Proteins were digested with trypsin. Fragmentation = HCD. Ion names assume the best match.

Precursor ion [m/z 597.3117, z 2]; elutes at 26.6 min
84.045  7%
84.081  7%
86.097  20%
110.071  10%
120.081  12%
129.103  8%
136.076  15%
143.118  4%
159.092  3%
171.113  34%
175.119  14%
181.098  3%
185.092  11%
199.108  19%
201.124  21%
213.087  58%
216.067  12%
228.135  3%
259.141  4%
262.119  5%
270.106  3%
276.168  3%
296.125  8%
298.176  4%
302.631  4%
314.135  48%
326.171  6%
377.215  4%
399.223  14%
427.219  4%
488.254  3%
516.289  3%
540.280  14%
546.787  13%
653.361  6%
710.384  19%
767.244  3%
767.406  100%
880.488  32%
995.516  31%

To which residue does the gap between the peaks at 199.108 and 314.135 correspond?
For a gap of 115.027, the match is aspartate (D), with residue mass 115.027.

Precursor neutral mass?
It is 1192.609 Da, since (m/z − 1.00728) × 2 gives that value.

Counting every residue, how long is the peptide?
Peptide length = 11 residues.

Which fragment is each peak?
{"y1": 175.119, "y2": 276.168, "y3": 377.215, "y4": 540.280, "y5": 653.361, "y6": 710.384, "y7": 767.406, "y8": 880.488, "y9": 995.516, "y10²⁺": 546.787, "b2": 199.108, "b3": 314.135, "b4": 427.219, "y2-NH3": 259.141, "b2-H2O": 181.098, "b3-H2O": 296.125, "a2": 171.113, "a4": 399.223, "internal PD-CO": 185.092, "internal PD": 213.087, "internal IGG": 228.135, "internal PDI": 326.171, "Imm-L/I": 86.097, "Imm-Y": 136.076}

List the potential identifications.
TPDIGGIYTTR
Estimated probability: 99%

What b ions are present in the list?
b2, b3 and b4.

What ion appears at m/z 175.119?
The identity of the m/z 175.119 peak is y1: the last residue (R), charge 1+.

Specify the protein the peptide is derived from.
Isocitrate dehydrogenase NAD (EmuJ_000537000, A0A068Y0S5), residues 372 to 382.

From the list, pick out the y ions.
y1, y2, y3, y4, y5, y6, y7, y8, y9 and y10.